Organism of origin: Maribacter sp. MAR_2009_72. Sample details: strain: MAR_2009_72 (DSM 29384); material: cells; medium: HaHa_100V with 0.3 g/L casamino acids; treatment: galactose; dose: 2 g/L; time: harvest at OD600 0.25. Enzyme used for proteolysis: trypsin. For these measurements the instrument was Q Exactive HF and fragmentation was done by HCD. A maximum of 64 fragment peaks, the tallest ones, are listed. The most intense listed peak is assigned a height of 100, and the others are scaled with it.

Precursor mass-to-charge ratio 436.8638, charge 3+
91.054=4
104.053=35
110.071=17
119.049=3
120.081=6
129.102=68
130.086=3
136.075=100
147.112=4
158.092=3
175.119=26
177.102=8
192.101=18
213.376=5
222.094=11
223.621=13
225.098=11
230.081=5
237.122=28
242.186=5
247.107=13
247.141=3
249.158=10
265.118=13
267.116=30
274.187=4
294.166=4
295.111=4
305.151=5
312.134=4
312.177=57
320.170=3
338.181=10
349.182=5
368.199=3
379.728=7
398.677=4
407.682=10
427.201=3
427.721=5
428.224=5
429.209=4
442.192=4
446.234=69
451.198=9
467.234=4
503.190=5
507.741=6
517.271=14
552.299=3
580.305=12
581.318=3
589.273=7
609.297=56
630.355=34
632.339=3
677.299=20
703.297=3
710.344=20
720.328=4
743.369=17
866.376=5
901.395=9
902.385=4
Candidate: MYLSHSYDHR
Probability correct: 0.99
Modified residues: none
Calculated mass: 1307.5717 Da
Error: -1.6 ppm
Intensity explained: 41%
Bond coverage: 8 of 9
Residues whose order the peaks leave open: S6-Y7
Fragment matches: imm(M) = 104.053; imm(H) = 110.071; imm(Y) = 136.075; y1-NH3 = 158.092; y1 = 175.119; a2 = 267.116; y2-H2O = 294.166; b2 = 295.111; y2 = 312.177; int. LSH-H2O = 320.170; int. LSH = 338.181; y6-H2O(2+) = 398.677; y6(2+) = 407.682; y3 = 427.201; y7-H2O(2+) = 442.192; y7(2+) = 451.198; int. HSYD = 503.190; y8(2+) = 507.741; y9(2+) = 589.273; y5 = 677.299; y7 = 901.395
Further peaks fit a co-eluting peptide: YTYPSSR (2+, m/z 437.21): b2 = 265.118; y3 = 349.182; y4 = 446.234; y5 = 609.297; y6 = 710.344